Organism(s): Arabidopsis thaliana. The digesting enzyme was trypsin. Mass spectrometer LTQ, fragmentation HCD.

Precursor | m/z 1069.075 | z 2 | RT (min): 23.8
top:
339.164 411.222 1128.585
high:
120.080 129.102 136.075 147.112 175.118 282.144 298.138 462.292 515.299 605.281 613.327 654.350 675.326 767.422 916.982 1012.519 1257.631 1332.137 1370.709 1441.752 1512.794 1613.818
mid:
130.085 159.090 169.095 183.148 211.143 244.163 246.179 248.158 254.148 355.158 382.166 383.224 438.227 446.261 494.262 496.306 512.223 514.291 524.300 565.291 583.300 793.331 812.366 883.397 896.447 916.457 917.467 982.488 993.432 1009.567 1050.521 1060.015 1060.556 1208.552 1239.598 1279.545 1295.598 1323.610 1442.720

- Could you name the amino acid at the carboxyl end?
  K = lysine.

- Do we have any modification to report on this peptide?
  No, there is none to report.

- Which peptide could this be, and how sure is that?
  IPAELTAALEPIKDNDEAVK, high

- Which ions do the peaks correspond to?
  {"147.112": "y1+", "246.179": "y2+", "446.261": "y4+", "675.326": "y6+", "1128.585": "y10+", "1257.631": "y11+", "1370.709": "y12+", "1441.752": "y13+", "1512.794": "y14+", "1613.818": "y15+", "1012.519": "y19++", "211.143": "b2+", "411.222": "b4+", "524.300": "b5+", "767.422": "b8+", "1009.567": "b10+", "129.102": "y1-H2O+", "130.085": "y1-NH3+", "1239.598": "y11-H2O+", "183.148": "a2+", "383.224": "a4+", "1060.556": "p-NH3++", "298.138": "PAE internal"}

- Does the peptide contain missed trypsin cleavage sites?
  1: after K13.

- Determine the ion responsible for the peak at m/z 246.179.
  The annotation at m/z 246.179 is y2+, which stands for the last 2 residues (VK), charge 1+.